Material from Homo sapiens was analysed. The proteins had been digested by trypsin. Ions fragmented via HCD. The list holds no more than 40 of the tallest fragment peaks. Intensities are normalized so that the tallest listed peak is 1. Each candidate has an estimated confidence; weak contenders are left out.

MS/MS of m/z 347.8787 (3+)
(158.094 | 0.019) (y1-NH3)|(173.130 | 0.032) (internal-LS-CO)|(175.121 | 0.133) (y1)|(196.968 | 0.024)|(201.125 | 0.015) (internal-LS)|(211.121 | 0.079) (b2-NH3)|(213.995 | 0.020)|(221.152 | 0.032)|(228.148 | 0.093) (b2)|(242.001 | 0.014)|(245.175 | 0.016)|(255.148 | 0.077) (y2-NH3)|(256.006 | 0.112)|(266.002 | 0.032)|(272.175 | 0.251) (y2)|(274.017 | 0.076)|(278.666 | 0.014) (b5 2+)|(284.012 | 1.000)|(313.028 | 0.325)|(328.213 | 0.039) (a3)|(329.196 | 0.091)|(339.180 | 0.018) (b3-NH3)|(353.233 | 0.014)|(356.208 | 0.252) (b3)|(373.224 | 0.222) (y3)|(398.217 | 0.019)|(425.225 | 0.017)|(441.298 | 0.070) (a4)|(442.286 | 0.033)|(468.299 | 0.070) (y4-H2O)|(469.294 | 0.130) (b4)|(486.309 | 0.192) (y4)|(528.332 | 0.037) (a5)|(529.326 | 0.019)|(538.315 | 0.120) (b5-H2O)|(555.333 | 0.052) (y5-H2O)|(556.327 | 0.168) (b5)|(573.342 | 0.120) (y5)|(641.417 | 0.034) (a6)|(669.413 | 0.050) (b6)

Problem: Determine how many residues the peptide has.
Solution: The peptide is 9 residues long.

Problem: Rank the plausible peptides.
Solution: ARQLSLTPR
Reliability: very strong

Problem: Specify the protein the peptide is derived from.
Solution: Large ribosomal subunit protein mL39 (MRPL39, Q9NYK5), residues 53 to 61.

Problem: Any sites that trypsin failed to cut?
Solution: The count is 1, after R2.

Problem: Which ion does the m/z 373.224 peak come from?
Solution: The signal at m/z 373.224 is annotated y3: the last 3 residues (TPR), charge 1+.

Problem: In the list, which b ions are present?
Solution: b2, b3, b4, b5 and b6.